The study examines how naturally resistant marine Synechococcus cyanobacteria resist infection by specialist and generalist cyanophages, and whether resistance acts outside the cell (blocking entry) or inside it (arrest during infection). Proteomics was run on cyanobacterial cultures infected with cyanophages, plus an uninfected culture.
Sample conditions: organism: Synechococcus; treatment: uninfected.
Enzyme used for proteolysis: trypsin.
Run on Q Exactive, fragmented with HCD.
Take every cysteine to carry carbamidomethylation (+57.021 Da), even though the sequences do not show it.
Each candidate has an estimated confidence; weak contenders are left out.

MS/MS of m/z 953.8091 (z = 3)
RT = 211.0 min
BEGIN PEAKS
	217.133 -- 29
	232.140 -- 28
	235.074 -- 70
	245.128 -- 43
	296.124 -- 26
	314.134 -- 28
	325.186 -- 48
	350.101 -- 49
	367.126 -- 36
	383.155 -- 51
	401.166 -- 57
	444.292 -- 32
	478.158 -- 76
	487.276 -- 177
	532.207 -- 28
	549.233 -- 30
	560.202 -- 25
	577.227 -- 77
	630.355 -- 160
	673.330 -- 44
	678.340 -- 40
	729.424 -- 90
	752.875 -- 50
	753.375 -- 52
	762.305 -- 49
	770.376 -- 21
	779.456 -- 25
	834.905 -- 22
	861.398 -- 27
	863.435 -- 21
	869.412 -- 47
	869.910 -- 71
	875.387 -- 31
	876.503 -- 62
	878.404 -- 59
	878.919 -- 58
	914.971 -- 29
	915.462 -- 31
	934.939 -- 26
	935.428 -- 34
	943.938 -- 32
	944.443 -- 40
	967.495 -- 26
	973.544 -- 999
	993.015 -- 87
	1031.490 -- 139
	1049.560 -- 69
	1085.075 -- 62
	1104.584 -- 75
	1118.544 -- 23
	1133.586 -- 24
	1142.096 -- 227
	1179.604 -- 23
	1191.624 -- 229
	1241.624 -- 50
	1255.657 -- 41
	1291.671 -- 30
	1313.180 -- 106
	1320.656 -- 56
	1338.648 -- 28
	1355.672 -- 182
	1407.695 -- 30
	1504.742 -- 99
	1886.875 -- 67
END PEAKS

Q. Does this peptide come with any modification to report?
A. Yes. Mods: oxidation on M2.

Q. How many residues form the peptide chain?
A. The peptide is 26 residues long.

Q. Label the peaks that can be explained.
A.
| m/z | ion |
|---|---|
| 973.544 | y9 |
| 1191.624 | y11 |
| 1142.096 | y21++ |
| 1355.672 | b12 |
| 487.276 | y9++ |
| 630.355 | y6 |
| 1031.490 | b9 |
| 1313.180 | y24++ |
| 1504.742 | y14 |
| 729.424 | y7 |
| 993.015 | y18++ |
| 577.227 | b5 |
| 478.158 | b4 |
| 1104.584 | y10 |
| 869.910 | b16-NH3++ |
| 235.074 | b2 |
| 1049.560 | y19++ |
| 1886.875 | b17 |
| 1085.075 | y20++ |
| 401.166 | int. PSES |
| 1320.656 | y12 |
| 753.375 | y14++ isotope |
| 1241.624 | b11 |
| 752.875 | y14++ |
| 762.305 | b7 |
| 350.101 | b3 |
| 325.186 | int. PLN |
| 869.412 | b16-H2O++ |
| 245.128 | int. PF |
| 1255.657 | y23++ |
| 678.340 | b12++ |
| 944.443 | b17++ isotope |
| 935.428 | b17-NH3++ |
| 444.292 | y4 |
| 943.938 | b17++ |
| 875.387 | b8 |
| 549.233 | a5 |
| 1291.671 | b12-CH4SO |
| 1407.695 | y13 |
| 914.971 | y17++ |
| 217.133 | int. PF-CO |
| 314.134 | int. PSE |
| 1338.648 | b12-NH3 |
| 232.140 | y2 |
| 532.207 | int. PSESM |
| 967.495 | b9-CH4SO |
| 934.939 | b17-H2O++ |
| 296.124 | int. PSE-H2O |
| 560.202 | b5-NH3 |
| 1133.586 | y21-NH3++ |
| 834.905 | b15++ |
| 770.376 | b14++ |

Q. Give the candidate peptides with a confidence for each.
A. SM[Oxidation]DQVNALRPLNPSESMPFVGEVLGR
Certainty: 99%

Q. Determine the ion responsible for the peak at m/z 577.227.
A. That peak, m/z 577.227, is b5: the first 5 residues (SMDQV), charge 1+.

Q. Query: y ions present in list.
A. y2, y4, y6, y7, y9, y10, y11, y12, y13, y14, y17, y18, y19, y20, y21, y23 and y24.